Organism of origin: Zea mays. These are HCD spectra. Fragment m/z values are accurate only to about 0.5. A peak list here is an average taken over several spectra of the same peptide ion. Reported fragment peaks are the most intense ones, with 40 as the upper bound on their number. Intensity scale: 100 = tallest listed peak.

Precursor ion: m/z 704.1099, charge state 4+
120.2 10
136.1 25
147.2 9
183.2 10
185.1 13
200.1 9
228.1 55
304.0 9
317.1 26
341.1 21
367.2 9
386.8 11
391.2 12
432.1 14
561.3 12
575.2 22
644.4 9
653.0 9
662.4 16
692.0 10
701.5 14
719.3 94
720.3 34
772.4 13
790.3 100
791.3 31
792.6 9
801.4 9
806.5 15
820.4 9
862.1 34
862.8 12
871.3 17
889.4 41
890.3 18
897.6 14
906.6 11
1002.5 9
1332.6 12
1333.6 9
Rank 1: LNLAQTMYHFISGYTALVAGTEDGIK
Conf.: 99%
Mods: none
Intensity explained: 72%
Annotation: imm(F) at 120.2 | imm(Y) at 136.1 | y1 at 147.2 | a2 at 200.1 | b2 at 228.1 | y3 at 317.1 | b3 at 341.1 | y4 at 432.1 | y5 at 561.3 | y6 at 662.4 | y7 at 719.3 | y7 iso1 at 720.3 | b7 at 772.4 | y8 at 790.3 | y8 iso1 at 791.3 | y22(3+) at 801.4 | b14(2+) at 820.4 | y9 at 889.4 | y9 iso1 at 890.3 | b16(2+) at 906.6 | y10 at 1002.5 | b11 at 1332.6 | b11 iso1 at 1333.6